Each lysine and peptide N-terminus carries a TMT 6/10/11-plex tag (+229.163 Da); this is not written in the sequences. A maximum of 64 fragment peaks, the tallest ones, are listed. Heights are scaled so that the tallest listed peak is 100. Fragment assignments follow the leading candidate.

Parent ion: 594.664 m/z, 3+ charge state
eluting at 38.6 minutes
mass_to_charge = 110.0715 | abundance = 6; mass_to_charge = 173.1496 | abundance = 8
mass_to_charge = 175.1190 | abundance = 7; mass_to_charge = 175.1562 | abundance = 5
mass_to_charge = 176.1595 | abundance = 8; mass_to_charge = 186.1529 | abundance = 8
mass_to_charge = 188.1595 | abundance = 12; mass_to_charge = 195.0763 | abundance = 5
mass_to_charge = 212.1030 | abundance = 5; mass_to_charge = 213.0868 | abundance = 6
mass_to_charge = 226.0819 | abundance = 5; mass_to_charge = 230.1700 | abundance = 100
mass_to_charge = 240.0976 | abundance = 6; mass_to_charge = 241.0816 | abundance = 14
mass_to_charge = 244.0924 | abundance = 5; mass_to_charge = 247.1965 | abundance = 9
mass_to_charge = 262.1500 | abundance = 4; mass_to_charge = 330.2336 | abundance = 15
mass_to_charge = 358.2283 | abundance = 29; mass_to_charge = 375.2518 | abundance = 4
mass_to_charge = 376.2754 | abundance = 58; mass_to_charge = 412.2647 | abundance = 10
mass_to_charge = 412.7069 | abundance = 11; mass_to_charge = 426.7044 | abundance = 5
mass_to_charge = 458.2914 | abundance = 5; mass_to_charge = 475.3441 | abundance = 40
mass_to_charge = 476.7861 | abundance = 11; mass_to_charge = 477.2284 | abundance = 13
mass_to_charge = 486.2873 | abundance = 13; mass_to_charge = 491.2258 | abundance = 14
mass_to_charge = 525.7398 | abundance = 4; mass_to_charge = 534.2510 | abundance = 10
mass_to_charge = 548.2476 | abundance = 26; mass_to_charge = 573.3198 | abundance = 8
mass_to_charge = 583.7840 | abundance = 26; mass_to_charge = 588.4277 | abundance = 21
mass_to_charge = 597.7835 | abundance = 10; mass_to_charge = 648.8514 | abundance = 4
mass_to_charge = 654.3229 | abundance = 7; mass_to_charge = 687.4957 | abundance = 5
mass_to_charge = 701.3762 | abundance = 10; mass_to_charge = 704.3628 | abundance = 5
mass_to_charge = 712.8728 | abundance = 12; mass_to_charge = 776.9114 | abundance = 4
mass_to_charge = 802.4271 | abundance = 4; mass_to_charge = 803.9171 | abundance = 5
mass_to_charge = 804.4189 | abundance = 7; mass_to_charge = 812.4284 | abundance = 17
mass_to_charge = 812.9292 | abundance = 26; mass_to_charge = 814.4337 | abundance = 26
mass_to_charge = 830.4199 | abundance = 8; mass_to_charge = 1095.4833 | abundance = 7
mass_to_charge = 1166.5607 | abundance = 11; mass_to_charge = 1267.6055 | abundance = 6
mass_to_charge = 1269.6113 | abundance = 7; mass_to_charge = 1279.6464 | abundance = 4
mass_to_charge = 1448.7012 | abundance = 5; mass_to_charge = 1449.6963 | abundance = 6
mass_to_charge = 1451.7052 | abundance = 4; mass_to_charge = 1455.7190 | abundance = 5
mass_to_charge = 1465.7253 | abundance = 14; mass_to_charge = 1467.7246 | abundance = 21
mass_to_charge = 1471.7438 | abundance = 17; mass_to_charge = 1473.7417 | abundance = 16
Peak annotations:
tag ion: 230.1700
a_1: 330.2336
b_1: 358.2283
y_1: 376.2754
a_2: 458.2914
y_2: 475.3441
y_6^2: 476.7861
b_2: 486.2873
b_3: 573.3198
y_3: 588.4277
y_9^2: 648.8514
y_4: 687.4957
b_4: 701.3762
y_10-NH3^2: 704.3628
a_5: 802.4271
b_5: 830.4199
b_7: 1095.4833
Candidate peptides:
1. QQSQEENVIVK plus a sodium ion in place of a proton (+21.982 Da), site not determined - fairly high, 90%
Observed mass: 1780.970 Da

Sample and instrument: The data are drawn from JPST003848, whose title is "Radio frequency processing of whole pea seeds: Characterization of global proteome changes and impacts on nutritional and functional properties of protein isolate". The biological source of the sample is Lathyrus oleraceus subsp. oleraceus. The sample: material: seed protein isolate. Protease: trypsin. Fragmentation: HCD; instrument: Q Exactive.